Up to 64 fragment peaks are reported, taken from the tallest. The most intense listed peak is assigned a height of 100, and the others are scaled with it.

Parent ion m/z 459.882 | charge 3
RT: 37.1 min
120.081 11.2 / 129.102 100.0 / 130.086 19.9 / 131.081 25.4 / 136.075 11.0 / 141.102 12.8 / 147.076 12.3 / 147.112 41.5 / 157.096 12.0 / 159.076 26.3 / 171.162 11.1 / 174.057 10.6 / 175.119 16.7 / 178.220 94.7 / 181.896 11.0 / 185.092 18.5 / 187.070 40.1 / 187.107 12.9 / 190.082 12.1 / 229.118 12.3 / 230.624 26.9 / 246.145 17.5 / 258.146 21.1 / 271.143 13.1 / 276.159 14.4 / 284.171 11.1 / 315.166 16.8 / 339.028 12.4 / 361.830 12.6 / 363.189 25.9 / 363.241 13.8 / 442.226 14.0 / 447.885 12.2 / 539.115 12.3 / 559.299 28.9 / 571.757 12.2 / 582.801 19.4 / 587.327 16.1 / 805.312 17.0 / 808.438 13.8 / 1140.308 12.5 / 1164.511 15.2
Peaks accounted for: y1 at 147.11 | y2 at 276.16 | y3 at 363.19 | y4++ at 230.62 | b2 at 159.08 | b6 at 805.31 | y1-H2O at 129.10 | y1-NH3 at 130.09 | y2-H2O at 258.15 | y4-H2O at 442.23 | a2 at 131.08
Suggested sequence: SAC(cam)K(gg)EDIPSEK, high
Molecular formula: C55H92N16O23S
Calculated mass: 1376.6242 Da
Matched intensity: 38%
Bonds covered: 6 of 10
Protein match: Astrocytic phosphoprotein PEA-15 (PEA15, Q15121)
Residues: 25-35
Taxon: Homo sapiens
Order taken from the database: S1-A2, C3-D6

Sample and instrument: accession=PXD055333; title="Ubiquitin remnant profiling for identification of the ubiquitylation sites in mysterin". The sample is from Homo sapiens. Recorded for this sample: strain: HEK293T; material: cells; genotype: mysterin wild type overexpression; extract: K-ε-GG ubiquitin remnant peptide enrichment. Proteins were subjected to digestion with trypsin. Instrument: Orbitrap Fusion Lumos, HCD.